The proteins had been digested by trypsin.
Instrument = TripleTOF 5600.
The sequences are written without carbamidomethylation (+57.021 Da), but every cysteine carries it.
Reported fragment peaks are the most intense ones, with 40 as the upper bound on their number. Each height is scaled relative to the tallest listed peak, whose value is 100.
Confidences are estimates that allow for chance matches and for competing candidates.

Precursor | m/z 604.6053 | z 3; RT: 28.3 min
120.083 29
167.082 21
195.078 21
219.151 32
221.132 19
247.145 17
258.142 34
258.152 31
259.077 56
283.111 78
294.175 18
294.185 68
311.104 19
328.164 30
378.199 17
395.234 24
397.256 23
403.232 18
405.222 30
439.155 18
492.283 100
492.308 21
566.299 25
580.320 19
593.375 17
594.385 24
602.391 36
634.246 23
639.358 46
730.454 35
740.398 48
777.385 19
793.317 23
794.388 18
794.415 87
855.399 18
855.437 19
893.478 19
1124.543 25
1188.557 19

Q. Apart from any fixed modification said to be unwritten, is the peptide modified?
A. Modified: yes (oxidation on M2 and oxidation on M8).

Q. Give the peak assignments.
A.
- 294.185: y2
- 395.234: y3
- 492.283: y4
- 639.358: y5
- 740.398: y6
- 855.437: y7
- 1188.557: y10
- 439.155: b3
- 378.199: y3-NH3
- 1124.543: y10-CH4SO
- 259.077: b2-NH3
- 793.317: b7-NH3
- 120.083: imm F

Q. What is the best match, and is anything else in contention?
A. QM(ox)YGKGEM(ox)DTFPTFK - 0.99

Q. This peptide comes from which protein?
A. ATP synthase peripheral stalk subunit F6, mitochondrial (Atp5pf, P97450), residues 80 to 94.